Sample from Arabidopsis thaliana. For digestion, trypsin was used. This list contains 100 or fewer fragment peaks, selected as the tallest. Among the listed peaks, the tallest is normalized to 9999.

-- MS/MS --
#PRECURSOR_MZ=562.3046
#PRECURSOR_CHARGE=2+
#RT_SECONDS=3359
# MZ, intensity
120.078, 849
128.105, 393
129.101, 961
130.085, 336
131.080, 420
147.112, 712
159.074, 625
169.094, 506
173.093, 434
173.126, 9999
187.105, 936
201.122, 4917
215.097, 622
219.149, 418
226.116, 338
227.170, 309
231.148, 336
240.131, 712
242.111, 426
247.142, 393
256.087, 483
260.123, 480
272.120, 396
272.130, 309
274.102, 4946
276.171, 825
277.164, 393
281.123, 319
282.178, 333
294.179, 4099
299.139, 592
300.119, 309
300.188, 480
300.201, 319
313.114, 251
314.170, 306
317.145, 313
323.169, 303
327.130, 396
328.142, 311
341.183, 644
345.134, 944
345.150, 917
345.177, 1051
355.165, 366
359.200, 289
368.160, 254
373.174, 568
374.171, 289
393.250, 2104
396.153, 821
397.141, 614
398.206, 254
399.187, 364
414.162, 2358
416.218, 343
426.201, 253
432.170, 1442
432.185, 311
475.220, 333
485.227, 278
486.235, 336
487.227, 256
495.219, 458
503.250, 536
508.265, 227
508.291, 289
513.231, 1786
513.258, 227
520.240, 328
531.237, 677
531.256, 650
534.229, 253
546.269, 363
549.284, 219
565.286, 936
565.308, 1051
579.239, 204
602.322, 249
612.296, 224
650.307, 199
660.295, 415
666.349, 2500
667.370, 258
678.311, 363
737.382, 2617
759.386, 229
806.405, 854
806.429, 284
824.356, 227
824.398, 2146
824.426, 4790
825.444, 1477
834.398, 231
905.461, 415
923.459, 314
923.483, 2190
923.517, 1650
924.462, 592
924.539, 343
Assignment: SLVSATGDVFK 0.99
Mass error: +2.3 ppm
Matched intensity: 55%
Backbone bonds with an ion: 8 of 10
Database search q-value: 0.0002
Precursor neutral mass: 1122.595 Da
Stretches of unproven order: S1-L2, G7-D8
Matched peaks: Imm-F at 120.078, y1-H2O+ at 129.101, y1-NH3+ at 130.085, y1+ at 147.112, AT internal at 173.093, a2+ at 173.126, b2+ at 201.122, VF-CO internal at 219.149, SAT-H2O internal at 242.111, VF internal at 247.142, SAT internal at 260.123, TGD internal at 274.102, y2-H2O+ at 276.171, b3-H2O+ at 282.178, y2+ at 294.179, b3+ at 300.188, SATG internal at 317.145, TGDV internal at 373.174, y3+ at 393.250, y5+ at 565.308, y6+ at 666.349, y7+ at 737.382, y8-H2O+ at 806.405, y8+ at 824.426, y9-H2O+ at 905.461, y9+ at 923.483